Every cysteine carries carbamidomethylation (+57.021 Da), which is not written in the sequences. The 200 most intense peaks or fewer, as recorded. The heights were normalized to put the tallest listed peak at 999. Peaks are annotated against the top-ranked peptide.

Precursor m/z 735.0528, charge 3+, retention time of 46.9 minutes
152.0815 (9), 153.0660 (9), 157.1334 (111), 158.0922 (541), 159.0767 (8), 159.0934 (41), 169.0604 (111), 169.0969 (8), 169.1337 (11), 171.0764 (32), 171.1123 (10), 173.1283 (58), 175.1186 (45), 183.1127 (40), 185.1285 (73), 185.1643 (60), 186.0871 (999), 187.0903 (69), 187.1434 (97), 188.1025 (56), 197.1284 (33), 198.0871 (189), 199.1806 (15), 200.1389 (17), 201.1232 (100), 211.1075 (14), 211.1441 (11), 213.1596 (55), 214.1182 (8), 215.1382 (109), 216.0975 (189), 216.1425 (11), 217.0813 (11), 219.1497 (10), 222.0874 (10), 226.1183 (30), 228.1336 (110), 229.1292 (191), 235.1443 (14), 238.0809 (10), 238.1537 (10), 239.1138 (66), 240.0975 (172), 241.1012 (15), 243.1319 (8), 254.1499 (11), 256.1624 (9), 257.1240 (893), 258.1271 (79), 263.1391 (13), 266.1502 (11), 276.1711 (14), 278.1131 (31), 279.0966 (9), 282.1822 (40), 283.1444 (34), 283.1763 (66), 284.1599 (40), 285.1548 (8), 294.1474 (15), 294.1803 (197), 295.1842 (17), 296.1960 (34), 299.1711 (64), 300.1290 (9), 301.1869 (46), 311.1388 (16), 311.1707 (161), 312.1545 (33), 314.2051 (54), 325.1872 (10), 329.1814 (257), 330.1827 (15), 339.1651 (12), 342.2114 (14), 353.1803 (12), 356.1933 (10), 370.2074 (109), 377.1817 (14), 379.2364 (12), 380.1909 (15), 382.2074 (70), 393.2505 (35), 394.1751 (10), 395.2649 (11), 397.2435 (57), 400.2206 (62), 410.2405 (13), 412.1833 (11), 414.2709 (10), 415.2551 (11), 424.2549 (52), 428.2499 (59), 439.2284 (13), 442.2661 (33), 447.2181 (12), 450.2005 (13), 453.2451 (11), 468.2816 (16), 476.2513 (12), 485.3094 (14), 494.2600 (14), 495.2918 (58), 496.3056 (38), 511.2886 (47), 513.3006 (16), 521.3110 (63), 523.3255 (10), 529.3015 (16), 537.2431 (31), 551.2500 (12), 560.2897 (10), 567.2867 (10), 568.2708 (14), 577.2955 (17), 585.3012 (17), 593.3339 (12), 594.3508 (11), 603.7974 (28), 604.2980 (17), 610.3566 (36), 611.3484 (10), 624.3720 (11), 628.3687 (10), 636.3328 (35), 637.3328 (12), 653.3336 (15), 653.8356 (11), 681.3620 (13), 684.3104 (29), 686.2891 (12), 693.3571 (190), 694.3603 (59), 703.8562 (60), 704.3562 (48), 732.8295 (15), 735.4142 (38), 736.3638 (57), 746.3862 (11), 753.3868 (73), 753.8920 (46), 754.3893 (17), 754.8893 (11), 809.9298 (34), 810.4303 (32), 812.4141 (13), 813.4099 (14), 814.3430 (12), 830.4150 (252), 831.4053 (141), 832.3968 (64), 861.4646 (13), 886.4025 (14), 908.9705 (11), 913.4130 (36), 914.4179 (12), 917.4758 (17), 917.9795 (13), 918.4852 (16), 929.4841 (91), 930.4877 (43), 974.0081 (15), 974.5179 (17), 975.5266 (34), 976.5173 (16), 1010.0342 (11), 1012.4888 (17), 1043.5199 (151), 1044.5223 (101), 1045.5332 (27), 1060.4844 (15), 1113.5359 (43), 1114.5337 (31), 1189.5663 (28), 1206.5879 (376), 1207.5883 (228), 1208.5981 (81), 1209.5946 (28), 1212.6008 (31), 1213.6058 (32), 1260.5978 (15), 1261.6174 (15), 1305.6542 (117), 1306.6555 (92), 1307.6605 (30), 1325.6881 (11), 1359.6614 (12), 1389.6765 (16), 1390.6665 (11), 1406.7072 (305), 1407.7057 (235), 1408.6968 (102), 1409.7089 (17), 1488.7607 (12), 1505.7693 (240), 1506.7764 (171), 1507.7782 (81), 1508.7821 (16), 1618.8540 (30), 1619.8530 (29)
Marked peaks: 157.1334 int. AL-CO; 158.0922 a2; 159.0934 a2 M+1; 169.0604 b2-NH3; 173.1283 int. VT-CO; 183.1127 int. VT-H2O; 185.1285 int. AL; 185.1643 int. IV-CO; 186.0871 b2; 187.0903 b2 M+1; 187.1434 int. TI-CO; 188.1025 int. NT-CO; 197.1284 y3^2+; 198.0871 int. NT-H2O; 200.1389 int. LN-CO; 201.1232 int. VT; 213.1596 int. IV; 214.1182 int. NV; 215.1382 int. TI; 216.0975 int. NT; 216.1425 int. TI M+1; 228.1336 int. LN; 229.1292 a3; 235.1443 int. VY-CO; 239.1138 b3-H2O; 240.0975 b3-NH3; 241.1012 b3-NH3 M+1; 257.1240 b3; 258.1271 b3 M+1; 263.1391 int. VY; 276.1711 y2-H2O; 278.1131 int. YN; 294.1803 y2; 295.1842 y2 M+1; 296.1960 int. TIV-H2O; 299.1711 int. ALN; 311.1707 int. LNT-H2O; 314.2051 int. TIV; 329.1814 int. LNT; 330.1827 int. LNT M+1; 342.2114 a4; 353.1803 b4-NH3; 370.2074 b4; 377.1817 int. VYN; 393.2505 y3; 400.2206 int. ALNT; 415.2551 int. TIVT; 428.2499 int. NTIV; 442.2661 int. LNTI; 476.2513 int. VYNV; 521.3110 y4; 567.2867 b6-H2O; 568.2708 b6-NH3; 585.3012 b6; 603.7974 y10^2+; 604.2980 y10^2+ M+1; 636.3328 y5; 637.3328 y5 M+1; 653.3336 y11^2+; 653.8356 y11^2+ M+1; 681.3620 b7-NH3; 693.3571 y6; 694.3603 y6 M+1; 703.8562 y12^2+; 704.3562 y12^2+ M+1; 753.3868 y13^2+; 753.8920 y13^2+ M+1; 754.3893 y13^2+ M+2; 754.8893 y13^2+ M+3; 809.9298 y14^2+; 810.4303 y14^2+ M+1; 830.4150 y7; 908.9705 y16-NH3^2+; 917.4758 y16^2+; 917.9795 y16^2+ M+1; 918.4852 y16^2+ M+2; 929.4841 y8; 930.4877 y8 M+1; 974.0081 y17^2+; 974.5179 y17^2+ M+1; 1043.5199 y9; 1044.5223 y9 M+1; 1045.5332 y9 M+2; 1189.5663 y10-NH3; 1206.5879 y10; 1207.5883 y10 M+1; 1208.5981 y10 M+2; 1209.5946 y10 M+3; 1305.6542 y11; 1306.6555 y11 M+1; 1307.6605 y11 M+2; 1389.6765 y12-NH3; 1406.7072 y12; 1407.7057 y12 M+1; 1408.6968 y12 M+2; 1409.7089 y12 M+3; 1488.7607 y13-NH3; 1505.7693 y13; 1506.7764 y13 M+1; 1507.7782 y13 M+2; 1508.7821 y13 M+3; 1618.8540 y14; 1619.8530 y14 M+1
Proposed peptides: {"NAALNTIVTVYNVHGDQVFK": "very strong, 99%"}
Mods: none
Chemical formula: C99H155N27O30
Mass error: -3.1 ppm
Intensity explained: 82%
Bonds covered: 16 of 19
Protein: Cytoskeleton-associated protein 5 (CKAP5, Q14008)
Position in protein: 1384-1403
Protein's organism: Homo sapiens
Measured neutral mass: 2202.137 Da
Residues whose order the peaks leave open: N1-A2, N5-T6, F19-K20

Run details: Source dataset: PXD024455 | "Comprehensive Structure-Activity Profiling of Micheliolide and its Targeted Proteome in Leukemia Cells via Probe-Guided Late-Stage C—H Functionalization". The biological source of the sample is Homo sapiens. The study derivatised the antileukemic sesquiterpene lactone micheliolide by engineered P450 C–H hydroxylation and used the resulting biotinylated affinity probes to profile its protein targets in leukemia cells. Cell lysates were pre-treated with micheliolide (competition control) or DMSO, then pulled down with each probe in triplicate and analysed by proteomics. Sample details: strain: M9-ENL1; material: cell lysate; extract: neutravidin pull-down with biotinylated micheliolide probe. Proteins were subjected to digestion with trypsin. Fragmentation was carried out by HCD, with Q Exactive Plus as the instrument.